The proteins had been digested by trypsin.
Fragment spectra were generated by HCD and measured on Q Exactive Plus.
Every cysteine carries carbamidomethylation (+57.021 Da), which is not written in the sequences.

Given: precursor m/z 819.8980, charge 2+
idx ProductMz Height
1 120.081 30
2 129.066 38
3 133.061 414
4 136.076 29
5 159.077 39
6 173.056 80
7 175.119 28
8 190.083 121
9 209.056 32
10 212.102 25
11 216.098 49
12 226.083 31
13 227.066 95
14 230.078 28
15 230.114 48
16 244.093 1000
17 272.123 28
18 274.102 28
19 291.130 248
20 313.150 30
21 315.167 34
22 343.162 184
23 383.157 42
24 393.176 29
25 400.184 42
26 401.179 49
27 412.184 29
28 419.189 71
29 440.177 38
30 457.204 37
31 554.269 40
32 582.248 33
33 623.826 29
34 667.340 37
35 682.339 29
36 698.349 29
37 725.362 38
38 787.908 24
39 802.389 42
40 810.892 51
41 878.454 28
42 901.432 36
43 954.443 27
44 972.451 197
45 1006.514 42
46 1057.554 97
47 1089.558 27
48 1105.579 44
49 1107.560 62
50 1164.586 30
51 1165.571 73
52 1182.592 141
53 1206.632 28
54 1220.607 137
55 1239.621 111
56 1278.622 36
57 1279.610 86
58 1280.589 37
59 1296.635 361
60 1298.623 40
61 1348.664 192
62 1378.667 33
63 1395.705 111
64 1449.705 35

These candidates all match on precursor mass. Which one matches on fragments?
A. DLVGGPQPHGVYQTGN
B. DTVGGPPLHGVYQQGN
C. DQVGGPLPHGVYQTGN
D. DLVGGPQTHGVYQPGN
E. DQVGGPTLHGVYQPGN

Answer: C, DQVGGPLPHGVYQTGN. Tally of matched b and y ions: 12 for A, 4 for B, 21 for C, 6 for D and 13 for E.

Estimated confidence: secure
Ion assignments: 133.06 is y1 | 136.08 is imm Y | 159.08 is internal-TG | 173.06 is y2-NH3 | 190.08 is y2 | 212.10 is internal-GGP | 216.10 is a2 | 226.08 is b2-H2O | 227.07 is b2-NH3 | 230.11 is internal-QT | 244.09 is b2 | 274.10 is y3-NH3 | 291.13 is y3 | 315.17 is a3 | 343.16 is b3 | 383.16 is b4-NH3 | 393.18 is internal-YQT | 400.18 is b4 | 401.18 is y4-H2O | 419.19 is y4 | 440.18 is b5-NH3 | 457.20 is b5 | 554.27 is internal-PHGVY | 582.25 is y5 | 667.34 is b7 | 698.35 is y14^2 | 725.36 is b14^2 | 810.89 is parent-H2O^2 | 954.44 is y9-H2O | 972.45 is y9 | 1057.55 is b11 | 1164.59 is y11-H2O | 1165.57 is y11-NH3 | 1182.59 is y11 | 1220.61 is b12 | 1239.62 is y12 | 1278.62 is y13-H2O | 1279.61 is y13-NH3 | 1296.64 is y13 | 1348.66 is b13 | 1378.67 is y14-NH3 | 1395.71 is y14 | 1449.71 is b14